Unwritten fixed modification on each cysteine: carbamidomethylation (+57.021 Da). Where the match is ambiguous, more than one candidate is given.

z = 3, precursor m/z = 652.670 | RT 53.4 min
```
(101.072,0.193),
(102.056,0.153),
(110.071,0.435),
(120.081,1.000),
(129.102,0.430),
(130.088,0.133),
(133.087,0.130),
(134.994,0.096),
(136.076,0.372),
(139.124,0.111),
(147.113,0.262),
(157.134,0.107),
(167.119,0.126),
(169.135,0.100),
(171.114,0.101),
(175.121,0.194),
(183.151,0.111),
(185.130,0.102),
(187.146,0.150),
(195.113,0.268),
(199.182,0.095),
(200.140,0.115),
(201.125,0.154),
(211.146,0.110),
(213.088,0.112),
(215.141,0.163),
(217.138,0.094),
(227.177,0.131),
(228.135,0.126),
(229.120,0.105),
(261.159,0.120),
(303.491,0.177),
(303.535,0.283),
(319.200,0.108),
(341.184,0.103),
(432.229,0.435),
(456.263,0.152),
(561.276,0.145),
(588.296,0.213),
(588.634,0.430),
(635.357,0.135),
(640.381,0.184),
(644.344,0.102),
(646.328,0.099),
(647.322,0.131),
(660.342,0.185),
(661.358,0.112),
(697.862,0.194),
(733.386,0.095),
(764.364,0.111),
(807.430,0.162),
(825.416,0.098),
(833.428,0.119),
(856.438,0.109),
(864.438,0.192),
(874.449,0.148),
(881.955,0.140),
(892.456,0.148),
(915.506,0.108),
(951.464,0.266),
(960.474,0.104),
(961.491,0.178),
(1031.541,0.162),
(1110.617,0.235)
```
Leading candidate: INPHSLETLSGFVEPGMK (strong)
Bonds covered: 8 of 17 | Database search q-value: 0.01 | Source protein: Glutamine--tRNA ligase (glnS, A0ABT6TI55) | Residues: 498-515
Ions assigned:
102.056 → E immonium
110.071 → H immonium
120.081 → F immonium
129.102 → y1-H2O
130.088 → y1-NH3
147.113 → y1
200.140 → a2
228.135 → b2
432.229 → y4
561.276 → y5
660.342 → y6
864.438 → y8
874.449 → b8-H2O
892.456 → b8
951.464 → y9

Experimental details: This sample is of Cohnella sp. origin. Conditions of this sample: strain: 56 VKM B-36720; genome: JAZDQE000000000; material: culture supernatant (secretome); extract: in-gel tryptic digest. Protein digestion was performed with trypsin. Spectra from Q Exactive HF, fragmentation method HCD.